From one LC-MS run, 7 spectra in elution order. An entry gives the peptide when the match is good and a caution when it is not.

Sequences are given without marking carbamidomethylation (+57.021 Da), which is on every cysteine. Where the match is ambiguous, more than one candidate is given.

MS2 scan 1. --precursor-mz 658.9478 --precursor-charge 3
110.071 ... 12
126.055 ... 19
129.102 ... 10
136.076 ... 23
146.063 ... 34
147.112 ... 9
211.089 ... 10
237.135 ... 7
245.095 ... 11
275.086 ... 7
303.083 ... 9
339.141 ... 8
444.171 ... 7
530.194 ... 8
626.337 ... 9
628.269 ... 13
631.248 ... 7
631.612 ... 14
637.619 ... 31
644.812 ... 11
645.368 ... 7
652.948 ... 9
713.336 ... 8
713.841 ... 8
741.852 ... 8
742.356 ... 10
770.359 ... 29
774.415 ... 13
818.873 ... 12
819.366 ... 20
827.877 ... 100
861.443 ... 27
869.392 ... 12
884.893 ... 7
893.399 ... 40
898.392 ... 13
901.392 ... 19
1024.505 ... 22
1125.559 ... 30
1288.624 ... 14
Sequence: (+43.01)-M(+15.99)MNGGHYTYSENRVEK (tentative, 45%); or (+43.01)-MM(+15.99)NGGHYTYSENRVEK (tentative, 45%)
The fragments leave the site open.
Protein: Parkinson disease protein 7 (PARK7, Q99497)
Neutral mass: 1973.822 Da
Annotated peaks for the leading candidate: 147.112 y1+, 645.368 y5+, 774.415 y6+, 861.443 y7+, 1024.505 y8+, 1125.559 y9+, 1288.624 y10+, 644.812 y10++, 713.336 y11++, 741.852 y12++, 770.359 y13++, 129.102 y1-H2O+, 818.873 y14-NH3++, 637.619 precursor-CH4SO+++, 652.948 precursor-H2O+++, 110.071 imm. H, 136.076 imm. Y, 713.841 y11++ isotope, 742.356 y12++ isotope

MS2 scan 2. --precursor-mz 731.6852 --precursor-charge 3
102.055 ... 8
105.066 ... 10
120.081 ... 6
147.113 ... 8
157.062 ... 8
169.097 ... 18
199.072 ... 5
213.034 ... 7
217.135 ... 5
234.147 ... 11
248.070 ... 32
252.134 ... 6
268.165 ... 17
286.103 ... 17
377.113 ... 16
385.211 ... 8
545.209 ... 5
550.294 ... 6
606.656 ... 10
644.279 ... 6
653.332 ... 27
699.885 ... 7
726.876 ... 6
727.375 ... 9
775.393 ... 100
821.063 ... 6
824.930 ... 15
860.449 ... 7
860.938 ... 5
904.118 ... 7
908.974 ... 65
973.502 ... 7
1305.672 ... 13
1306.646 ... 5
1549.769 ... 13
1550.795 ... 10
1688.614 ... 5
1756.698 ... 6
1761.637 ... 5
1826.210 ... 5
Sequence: SCEPAVPFPCGRVSVSQTSK (fairly confident, 90%)
Molecular formula: C92H149N27O31S2
Share of listed intensity explained: 73%
Protein: Coagulation factor IX (F9, P00740)
Neutral mass: 2192.034 Da
Order taken from the database: S1-C2, P9-T18
Annotated peaks: 147.113 y1+, 234.147 y2+, 1305.672 y12+, 653.332 y12++, 726.876 y13++, 1549.769 y14+, 775.393 y14++, 824.930 y15++, 860.449 y16++, 908.974 y17++, 973.502 y18++, 248.070 b2+, 377.113 b3+, 545.209 b5+, 644.279 b6+, 169.097 PA internal, 268.165 PAV internal, 102.055 imm. E, 120.081 imm. F, 727.375 y13++ isotope

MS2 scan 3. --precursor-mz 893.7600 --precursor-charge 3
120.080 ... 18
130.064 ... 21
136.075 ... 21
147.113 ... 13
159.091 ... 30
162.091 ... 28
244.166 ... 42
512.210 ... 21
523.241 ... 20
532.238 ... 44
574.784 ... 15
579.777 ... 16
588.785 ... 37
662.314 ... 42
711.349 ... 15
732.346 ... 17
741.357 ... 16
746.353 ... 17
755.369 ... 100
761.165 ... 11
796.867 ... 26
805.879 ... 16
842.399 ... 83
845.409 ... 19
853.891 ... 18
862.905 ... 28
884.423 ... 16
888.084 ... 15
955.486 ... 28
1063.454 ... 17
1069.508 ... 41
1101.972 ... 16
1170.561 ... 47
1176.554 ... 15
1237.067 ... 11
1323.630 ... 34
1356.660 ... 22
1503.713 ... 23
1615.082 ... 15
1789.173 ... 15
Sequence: (+42.01)-FNGGGHINHSIFWTNLSPNGGGEPK (fairly confident, 90%)
Molecular formula: C120H171N35O36
Share of listed intensity explained: 77%
Protein: Superoxide dismutase [Mn], mitochondrial (SOD2, P04179)
Neutral mass: 2678.258 Da
Order taken from the database: F1-S10, P18-E23
Annotated peaks: 147.113 y1+, 244.166 y2+, 755.369 y8+, 842.399 y9+, 955.486 y10+, 1170.561 y12+, 1356.660 y13+, 1503.713 y14+, 1063.454 b10+, 532.238 b10++, 1176.554 b11+, 588.785 b11++, 1323.630 b12+, 662.314 b12++, 805.879 b14++, 862.905 b15++, 1237.067 y24-NH3++, 523.241 b10-H2O++, 579.777 b11-H2O++, 746.353 b13-H2O++, 796.867 b14-H2O++, 853.891 b15-H2O++, 162.091 a1+, 888.084 precursor-NH3+++, 512.210 PNGGGE internal, 120.080 imm. F, 159.091 imm. W

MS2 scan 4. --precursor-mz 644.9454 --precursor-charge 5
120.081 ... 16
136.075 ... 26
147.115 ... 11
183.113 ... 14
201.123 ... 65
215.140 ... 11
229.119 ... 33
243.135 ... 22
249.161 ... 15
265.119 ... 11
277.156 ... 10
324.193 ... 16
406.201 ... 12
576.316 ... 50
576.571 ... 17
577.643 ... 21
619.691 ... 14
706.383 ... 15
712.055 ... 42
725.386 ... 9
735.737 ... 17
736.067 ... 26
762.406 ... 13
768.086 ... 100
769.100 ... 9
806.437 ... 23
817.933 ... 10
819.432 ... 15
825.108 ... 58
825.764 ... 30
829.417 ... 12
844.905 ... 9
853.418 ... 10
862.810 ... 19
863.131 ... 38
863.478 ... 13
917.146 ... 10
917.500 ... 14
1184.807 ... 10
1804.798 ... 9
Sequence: EVLEYLGNPANYPVSIRFGRPRLTSNEK via the M+1 peak (fairly confident, 85%)
Molecular formula: C144H227N41O43
Share of listed intensity explained: 60%
Protein: Trafficking protein particle complex subunit 4 (TRAPPC4, Q9Y296)
Neutral mass: 3219.691 Da (M+1 peak)
Order taken from the database: E1-V2, L3-E4, G7-N8, N11-Y12, P13-E27
Annotated peaks: 147.115 y1+, 619.691 y16+++, 712.055 y18+++, 735.737 y19+++, 768.086 y20+++, 825.108 y22+++, 862.810 y23+++, 917.146 y24+++, 229.119 b2+, 324.193 b3-H2O+, 201.123 a2+, 215.140 LT internal, 243.135 LE internal, 249.161 YL-CO internal, 277.156 YL internal, 406.201 LEY internal, 120.081 imm. F, 136.075 imm. Y, 736.067 y19+++ isotope

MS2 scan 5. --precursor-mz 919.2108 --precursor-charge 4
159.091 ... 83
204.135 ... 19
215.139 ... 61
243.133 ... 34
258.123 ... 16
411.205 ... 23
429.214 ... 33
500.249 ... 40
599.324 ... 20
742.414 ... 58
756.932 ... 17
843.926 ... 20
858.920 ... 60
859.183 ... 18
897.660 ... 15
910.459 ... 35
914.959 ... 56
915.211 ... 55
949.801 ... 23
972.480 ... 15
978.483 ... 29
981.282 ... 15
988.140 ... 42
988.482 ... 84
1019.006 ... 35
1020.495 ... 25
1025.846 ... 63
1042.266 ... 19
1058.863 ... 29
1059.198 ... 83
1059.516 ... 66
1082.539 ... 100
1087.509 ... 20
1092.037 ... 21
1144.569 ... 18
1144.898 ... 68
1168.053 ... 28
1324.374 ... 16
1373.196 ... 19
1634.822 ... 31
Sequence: ELWAVLNGWRQHFISFDTDRSGTVDPQELQK via the M+1 peak (tentative, 45%); or ELWAVLN(+0.98)GWRQHFISFDTDRSGTVDPQELQK (doubtful, 10%)
A deamidated peptide is hard to tell from a heavier isotope of the unmodified one.
Neutral mass: 3672.814 Da (M+1 peak)
Annotated peaks for the leading candidate: 742.414 y6+, 1092.037 y19++, 949.801 y24+++, 243.133 b2+, 429.214 b3+, 500.249 b4+, 599.324 b5+, 411.205 b3-H2O+, 910.459 b15-H2O++, 215.139 a2+, 159.091 imm. W

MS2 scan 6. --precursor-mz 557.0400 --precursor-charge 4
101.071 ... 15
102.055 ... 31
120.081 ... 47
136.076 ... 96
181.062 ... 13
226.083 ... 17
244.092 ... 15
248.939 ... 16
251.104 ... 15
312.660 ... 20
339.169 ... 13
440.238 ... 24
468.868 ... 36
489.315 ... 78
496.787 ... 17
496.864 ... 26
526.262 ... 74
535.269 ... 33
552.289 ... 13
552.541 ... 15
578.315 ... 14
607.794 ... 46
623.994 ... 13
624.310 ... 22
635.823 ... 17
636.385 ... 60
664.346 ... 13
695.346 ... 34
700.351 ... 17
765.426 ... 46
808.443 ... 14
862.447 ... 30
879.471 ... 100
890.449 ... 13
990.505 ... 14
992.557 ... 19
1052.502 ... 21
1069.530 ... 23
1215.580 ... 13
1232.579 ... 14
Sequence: QNLERAIEDYINEFSVRK via the M+1 peak (fairly confident, 90%)
Molecular formula: C97H154N28O32
Share of listed intensity explained: 87%
Protein: Complement component C9 (C9, P02748)
Neutral mass: 2224.131 Da (M+1 peak)
Order taken from the database: Q1-I7, S15-K18
Annotated peaks: 489.315 y4+, 636.385 y5+, 765.426 y6+, 879.471 y7+, 440.238 y7++, 992.557 y8+, 496.787 y8++, 578.315 y9++, 635.823 y10++, 700.351 y11++, 1069.530 b9+, 535.269 b9++, 1232.579 b10+, 862.447 y7-NH3+, 226.083 b2-NH3+, 339.169 b3-NH3+, 624.310 b5-NH3+, 312.660 b5-NH3++, 695.346 b6-NH3+, 808.443 b7-NH3+, 1052.502 b9-NH3+, 526.262 b9-H2O++, 1215.580 b10-NH3+, 607.794 b10-H2O++, 664.346 b11-H2O++, 101.071 a1+, 552.289 precursor-H2O++++, 552.541 precursor-NH3++++, 244.092 NE internal, 102.055 imm. E, 120.081 imm. F, 136.076 imm. Y

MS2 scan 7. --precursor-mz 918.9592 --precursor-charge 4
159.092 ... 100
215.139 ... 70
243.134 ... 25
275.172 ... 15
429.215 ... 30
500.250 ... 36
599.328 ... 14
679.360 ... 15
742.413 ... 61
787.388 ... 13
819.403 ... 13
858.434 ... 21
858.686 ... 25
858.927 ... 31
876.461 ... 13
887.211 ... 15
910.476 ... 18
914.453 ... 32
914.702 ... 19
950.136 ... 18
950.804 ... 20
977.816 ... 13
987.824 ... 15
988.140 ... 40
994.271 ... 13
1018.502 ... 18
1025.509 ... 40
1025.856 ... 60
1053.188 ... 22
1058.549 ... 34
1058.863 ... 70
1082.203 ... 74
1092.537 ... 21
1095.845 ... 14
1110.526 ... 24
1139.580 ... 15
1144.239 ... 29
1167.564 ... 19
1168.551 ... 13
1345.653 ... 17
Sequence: ELWAVLNGWRQHFISFDTDRSGTVDPQELQK (fairly confident, 90%)
Molecular formula: C165H246N46O50
Share of listed intensity explained: 61%
Protein: Sorcin (SRI, P30626)
Neutral mass: 3671.808 Da
Order taken from the database: E1-L2, N7-F13, I14-D17, T18-D19, R20-D25, P26-L29, Q30-K31
Annotated peaks: 275.172 y2+, 742.413 y6+, 679.360 y12++, 787.388 y14++, 1018.502 y18++, 987.824 y25+++, 1025.509 y26+++, 1082.203 y28+++, 1144.239 y29+++, 858.434 y29++++, 243.134 b2+, 429.215 b3+, 500.250 b4+, 599.328 b5+, 977.816 b25+++, 910.476 b15-H2O++, 1092.537 b18-NH3++, 215.139 a2+, 914.453 precursor-H2O++++, 914.702 precursor-NH3++++, 159.092 imm. W, 858.686 y29++++ isotope

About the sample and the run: Sample from Homo sapiens. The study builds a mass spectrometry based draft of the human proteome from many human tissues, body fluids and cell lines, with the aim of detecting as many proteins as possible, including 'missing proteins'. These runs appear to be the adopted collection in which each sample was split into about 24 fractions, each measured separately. Proteins were subjected to digestion with trypsin. The peptide ions were fragmented by HCD.